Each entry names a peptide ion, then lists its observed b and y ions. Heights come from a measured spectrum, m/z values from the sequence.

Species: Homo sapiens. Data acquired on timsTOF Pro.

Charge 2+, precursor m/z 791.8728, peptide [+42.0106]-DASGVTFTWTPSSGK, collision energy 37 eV
475.251	10	y(5)
576.299	90	y(6)
762.378	98	y(7)
863.426	53	y(8)
1010.494	83	y(9)
1111.542	100	y(10)

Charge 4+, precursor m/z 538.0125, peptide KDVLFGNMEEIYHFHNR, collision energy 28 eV
437.209	100	y(6)++
456.282	22	b(4)
573.289	11	y(4)
710.348	55	y(5)
774.414	58	b(7)
862.411	66	b(14)++
873.411	55	y(6)
986.495	94	y(7)

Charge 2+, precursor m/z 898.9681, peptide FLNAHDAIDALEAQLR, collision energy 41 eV
487.299	84	y(4)
583.299	29	b(5)
616.341	50	y(5)
698.326	83	b(6)
729.425	67	y(6)
769.363	47	b(7)
800.462	92	y(7)
882.447	65	b(8)
915.489	73	y(8)
1028.573	29	y(9)
1068.511	52	b(10)
1099.611	100	y(10)
1214.638	56	y(11)
1351.696	59	y(12)
1381.675	9	b(13)
1509.733	69	b(14)

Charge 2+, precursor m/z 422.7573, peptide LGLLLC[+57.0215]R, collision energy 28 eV
284.197	57	b(3)
335.150	40	y(2)
397.281	25	b(4)
448.234	38	y(3)
561.318	100	y(4)
674.402	32	y(5)
731.423	25	y(6)